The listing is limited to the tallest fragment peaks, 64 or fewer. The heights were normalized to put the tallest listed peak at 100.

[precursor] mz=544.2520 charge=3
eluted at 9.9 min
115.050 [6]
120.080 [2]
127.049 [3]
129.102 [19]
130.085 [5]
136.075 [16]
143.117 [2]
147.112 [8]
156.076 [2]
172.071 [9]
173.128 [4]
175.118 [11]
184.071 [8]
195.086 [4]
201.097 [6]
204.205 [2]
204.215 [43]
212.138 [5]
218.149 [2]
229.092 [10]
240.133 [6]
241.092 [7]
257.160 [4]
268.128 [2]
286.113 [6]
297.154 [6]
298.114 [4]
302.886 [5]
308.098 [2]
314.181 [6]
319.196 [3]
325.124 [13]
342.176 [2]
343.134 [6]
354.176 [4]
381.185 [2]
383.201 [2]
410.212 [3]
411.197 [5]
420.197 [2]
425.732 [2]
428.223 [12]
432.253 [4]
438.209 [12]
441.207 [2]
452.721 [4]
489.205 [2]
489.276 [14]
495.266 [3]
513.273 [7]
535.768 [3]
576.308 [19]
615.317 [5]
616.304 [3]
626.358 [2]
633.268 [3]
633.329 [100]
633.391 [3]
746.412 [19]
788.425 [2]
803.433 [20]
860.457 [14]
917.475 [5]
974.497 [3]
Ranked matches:
1. M[+15.9949]KETAENYLGHTAK + a sodium ion in place of a proton (+21.982 Da) (site open): tentative, 40%
Precursor neutral mass: 1629.734 Da
Labelled peaks: 129.102 y1-H2O+ | 136.075 imm Y | 147.112 y1+ | 513.273 y5+ | 130.085 y1-NH3+ | 212.138 b2-CH4SO+ | 495.266 y5-H2O+ | 319.196 y3+ | 218.149 y2+ | 626.358 y6+

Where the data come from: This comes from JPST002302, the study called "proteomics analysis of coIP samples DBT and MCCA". Sample: Mus musculus. Conditions of this sample: genotype: wild type; treatment: anti-DBT antibody pull-down. Protease used: trypsin. Fragment spectra were generated by HCD and measured on Q Exactive.